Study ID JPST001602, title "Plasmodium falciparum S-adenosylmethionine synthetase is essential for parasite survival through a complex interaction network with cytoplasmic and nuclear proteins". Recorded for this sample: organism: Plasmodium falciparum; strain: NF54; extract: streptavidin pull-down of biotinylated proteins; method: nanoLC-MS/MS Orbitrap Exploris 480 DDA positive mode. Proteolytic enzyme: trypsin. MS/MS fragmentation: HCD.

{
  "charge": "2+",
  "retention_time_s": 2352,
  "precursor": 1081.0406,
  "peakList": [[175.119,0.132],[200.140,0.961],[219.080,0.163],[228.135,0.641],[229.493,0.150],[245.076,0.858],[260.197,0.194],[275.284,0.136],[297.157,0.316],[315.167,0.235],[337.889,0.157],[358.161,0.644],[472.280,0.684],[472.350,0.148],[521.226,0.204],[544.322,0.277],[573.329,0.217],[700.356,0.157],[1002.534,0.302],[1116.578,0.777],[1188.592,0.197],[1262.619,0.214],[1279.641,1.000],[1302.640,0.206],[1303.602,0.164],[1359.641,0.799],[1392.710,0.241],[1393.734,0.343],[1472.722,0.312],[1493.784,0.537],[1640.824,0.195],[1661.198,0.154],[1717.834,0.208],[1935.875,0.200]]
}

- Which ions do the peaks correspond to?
  175.119: y1 +R, 544.322: y5, 1002.534: y10, 1116.578: y11 +N, 1279.641: y12 +Y, 1392.710: y13 +L, 1493.784: y14 +T, 1640.824: y15 +F, 245.076: b2 +DE, 358.161: b3 +L, 521.226: b4 +Y, 1262.619: y12-17

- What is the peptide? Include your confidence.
    DELYFTLYNSNSGIANALR (99%)